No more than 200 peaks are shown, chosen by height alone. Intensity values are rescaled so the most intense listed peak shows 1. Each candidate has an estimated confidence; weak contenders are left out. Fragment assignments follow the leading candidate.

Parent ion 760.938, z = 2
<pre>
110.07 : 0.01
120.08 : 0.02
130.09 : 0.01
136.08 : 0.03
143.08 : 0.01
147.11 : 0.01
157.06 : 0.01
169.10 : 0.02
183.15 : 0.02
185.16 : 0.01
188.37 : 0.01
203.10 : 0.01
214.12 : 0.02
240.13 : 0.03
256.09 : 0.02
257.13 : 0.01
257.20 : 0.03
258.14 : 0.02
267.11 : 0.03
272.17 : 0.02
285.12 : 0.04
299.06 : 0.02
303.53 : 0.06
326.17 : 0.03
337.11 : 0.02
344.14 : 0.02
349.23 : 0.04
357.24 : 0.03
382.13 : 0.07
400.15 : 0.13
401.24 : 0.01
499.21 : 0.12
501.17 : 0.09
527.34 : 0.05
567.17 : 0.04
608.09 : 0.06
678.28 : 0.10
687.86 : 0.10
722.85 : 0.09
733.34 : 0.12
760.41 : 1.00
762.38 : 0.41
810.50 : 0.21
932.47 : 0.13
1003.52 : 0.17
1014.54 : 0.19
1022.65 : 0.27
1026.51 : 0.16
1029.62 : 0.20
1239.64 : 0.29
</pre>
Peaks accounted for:
m/z 147.11: y1 +K
m/z 357.24: y3 +PI
m/z 810.50: y7
m/z 1022.65: y9 +VL
m/z 157.06: b2 +(+27.99)-AG
m/z 285.12: b3 +Q
m/z 400.15: b4 +D
m/z 499.21: b5 +V
m/z 130.09: y1-NH3
m/z 267.11: b3-H2O
m/z 382.13: b4-H2O
m/z 257.13: a3
m/z 326.17: int PVE
Peptide candidates:
#1 (+27.99)-AGQDVVLPVEKPIK, 0.75
#2 another sequence or form, 0.25
Neutral mass: 1519.861 Da

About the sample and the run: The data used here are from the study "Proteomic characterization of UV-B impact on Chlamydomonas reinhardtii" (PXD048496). Derived from Chlamydomonas reinhardtii. The sample: material: cells, membrane-enriched pellet; treatment: control (UV-B blocked); time: 16 h; medium: High Salt Medium. The peptides result from digestion with trypsin. Analysis was carried out on Q Exactive HF.